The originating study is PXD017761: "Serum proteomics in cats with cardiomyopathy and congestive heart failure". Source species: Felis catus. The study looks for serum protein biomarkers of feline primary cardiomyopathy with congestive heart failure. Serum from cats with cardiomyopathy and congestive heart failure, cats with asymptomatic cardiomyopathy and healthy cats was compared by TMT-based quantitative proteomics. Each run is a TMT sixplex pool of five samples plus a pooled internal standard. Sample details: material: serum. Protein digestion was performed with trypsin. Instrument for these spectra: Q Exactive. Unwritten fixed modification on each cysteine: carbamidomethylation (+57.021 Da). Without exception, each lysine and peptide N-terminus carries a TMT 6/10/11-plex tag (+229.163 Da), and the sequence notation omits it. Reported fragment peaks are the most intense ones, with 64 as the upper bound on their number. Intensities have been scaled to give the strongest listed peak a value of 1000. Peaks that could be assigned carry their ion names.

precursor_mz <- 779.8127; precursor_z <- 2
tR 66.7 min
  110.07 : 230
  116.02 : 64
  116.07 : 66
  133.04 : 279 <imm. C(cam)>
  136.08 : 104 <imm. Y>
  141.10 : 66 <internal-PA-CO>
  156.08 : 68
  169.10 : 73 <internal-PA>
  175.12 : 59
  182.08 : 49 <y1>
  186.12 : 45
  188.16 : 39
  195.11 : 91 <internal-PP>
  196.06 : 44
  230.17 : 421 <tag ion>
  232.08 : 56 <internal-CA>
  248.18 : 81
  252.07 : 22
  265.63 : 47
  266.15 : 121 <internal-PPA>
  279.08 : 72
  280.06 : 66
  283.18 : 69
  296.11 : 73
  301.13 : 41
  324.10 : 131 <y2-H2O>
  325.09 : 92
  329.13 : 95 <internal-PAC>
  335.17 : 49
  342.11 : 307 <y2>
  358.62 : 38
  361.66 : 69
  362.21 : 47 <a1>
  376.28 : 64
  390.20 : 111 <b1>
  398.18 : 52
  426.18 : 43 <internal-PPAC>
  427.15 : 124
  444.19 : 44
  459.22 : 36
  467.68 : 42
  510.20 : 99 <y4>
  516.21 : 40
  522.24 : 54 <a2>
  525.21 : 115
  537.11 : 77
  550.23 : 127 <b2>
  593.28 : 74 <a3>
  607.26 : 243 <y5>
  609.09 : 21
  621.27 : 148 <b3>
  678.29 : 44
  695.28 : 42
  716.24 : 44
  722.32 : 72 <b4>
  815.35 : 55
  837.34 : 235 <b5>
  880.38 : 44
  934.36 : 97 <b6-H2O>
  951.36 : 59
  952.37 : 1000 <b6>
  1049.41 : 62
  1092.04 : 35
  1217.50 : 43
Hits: {"CCATDDPPACY": "secure"}
Molecular formula: C60[13C]4H96N15[15N]O23S3
Calculated mass: 1557.6101 Da
Explained intensity: 64%
Cleavages seen: 9 of 10
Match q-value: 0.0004
Source protein: Albumin (ALB, P49064)
Location: 384-394
Peptide ends: one end was not made by the enzyme
Residues whose order the peaks leave open: P8-A9